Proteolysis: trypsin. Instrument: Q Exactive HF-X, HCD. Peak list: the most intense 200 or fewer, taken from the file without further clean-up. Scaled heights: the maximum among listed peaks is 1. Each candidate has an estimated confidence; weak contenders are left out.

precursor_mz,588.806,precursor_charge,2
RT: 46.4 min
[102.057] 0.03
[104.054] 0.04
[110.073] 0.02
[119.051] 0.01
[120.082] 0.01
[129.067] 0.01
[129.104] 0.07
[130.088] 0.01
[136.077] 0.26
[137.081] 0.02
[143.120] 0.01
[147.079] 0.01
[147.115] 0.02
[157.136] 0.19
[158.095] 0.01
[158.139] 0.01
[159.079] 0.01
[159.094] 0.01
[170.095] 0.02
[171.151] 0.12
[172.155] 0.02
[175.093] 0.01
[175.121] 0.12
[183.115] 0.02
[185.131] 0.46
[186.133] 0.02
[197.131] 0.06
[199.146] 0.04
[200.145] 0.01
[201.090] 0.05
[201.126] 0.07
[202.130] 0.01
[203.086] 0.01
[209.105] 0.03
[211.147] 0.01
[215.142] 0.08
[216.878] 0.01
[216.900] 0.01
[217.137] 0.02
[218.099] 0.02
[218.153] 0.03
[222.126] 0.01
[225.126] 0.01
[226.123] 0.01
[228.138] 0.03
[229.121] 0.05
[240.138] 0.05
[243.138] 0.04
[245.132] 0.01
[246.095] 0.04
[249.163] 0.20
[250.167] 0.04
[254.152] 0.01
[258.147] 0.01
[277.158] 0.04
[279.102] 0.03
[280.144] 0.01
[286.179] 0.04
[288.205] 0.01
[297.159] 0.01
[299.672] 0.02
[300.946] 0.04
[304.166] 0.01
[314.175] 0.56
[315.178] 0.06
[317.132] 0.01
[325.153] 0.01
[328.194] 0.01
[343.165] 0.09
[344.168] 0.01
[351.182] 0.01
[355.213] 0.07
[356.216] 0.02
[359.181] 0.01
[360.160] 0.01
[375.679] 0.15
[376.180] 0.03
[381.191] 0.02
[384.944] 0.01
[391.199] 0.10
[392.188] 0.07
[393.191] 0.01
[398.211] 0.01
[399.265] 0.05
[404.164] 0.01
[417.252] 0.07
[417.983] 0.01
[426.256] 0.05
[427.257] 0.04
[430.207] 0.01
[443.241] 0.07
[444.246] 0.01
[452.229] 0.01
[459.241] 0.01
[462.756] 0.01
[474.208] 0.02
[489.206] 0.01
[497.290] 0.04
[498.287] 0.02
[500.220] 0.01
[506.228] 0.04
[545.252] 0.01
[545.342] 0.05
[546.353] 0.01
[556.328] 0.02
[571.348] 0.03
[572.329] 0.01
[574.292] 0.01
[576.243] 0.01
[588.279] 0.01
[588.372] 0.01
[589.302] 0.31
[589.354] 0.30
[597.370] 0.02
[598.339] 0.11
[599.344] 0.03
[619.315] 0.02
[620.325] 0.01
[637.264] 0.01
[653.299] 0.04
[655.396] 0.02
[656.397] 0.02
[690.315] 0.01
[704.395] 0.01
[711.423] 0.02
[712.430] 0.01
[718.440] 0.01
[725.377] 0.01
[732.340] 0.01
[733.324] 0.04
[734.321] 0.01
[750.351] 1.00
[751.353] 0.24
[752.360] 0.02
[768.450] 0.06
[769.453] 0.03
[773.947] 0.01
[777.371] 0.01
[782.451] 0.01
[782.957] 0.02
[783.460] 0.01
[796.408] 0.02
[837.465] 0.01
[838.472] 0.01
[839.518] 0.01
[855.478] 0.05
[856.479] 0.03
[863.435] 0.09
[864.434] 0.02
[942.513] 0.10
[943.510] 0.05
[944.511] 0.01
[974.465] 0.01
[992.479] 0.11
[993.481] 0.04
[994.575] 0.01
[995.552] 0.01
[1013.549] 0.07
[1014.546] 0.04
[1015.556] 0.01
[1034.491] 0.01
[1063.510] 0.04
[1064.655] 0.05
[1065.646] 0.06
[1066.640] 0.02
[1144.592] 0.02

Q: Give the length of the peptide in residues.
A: Its length is 10 residues.

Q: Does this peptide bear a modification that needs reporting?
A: None.

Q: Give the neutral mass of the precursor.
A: Neutral mass = 2 × (m/z − 1.00728) = 1175.597 Da.

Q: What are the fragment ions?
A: 175.121: y1, 304.166: y2, 391.199: y3, 506.228: y4, 653.299: y5, 750.351: y6, 375.679: y6++, 863.435: y7, 992.479: y8, 1063.510: y9, 185.131: b2, 314.175: b3, 158.095: y1-NH3, 732.340: y6-H2O, 733.324: y6-NH3, 974.465: y8-H2O, 157.136: a2, 286.179: a3, 201.090: internal AE, 211.147: internal IP, 215.142: internal EI-CO, 217.137: internal PF-CO, 225.126: internal EI-H2O, 243.138: internal EI, 245.132: internal PF, 360.160: internal PFD, 102.057: E immonium, 120.082: F immonium, 158.139: a2 isotope, 186.133: b2 isotope, 315.178: b3 isotope, 376.180: y6++ isotope, 734.321: y6-NH3 isotope, 751.353: y6 isotope, 752.360: y6 2nd isotope, 864.434: y7 isotope, 993.481: y8 isotope

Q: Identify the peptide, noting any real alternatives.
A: LAEIPFDSER, 0.99
Another precursor seems to contribute: LYDLNMASSGLTAAHAK/3 at m/z 588.31, with 147.115: y1, 218.153: y2, 277.158: b2, 355.213: y3, 392.188: b3, 497.290: y5, 598.339: y6, 619.315: b5, 711.423: y7, 768.450: y8, 855.478: y9, 942.513: y10, 1013.549: y11, 1144.592: y12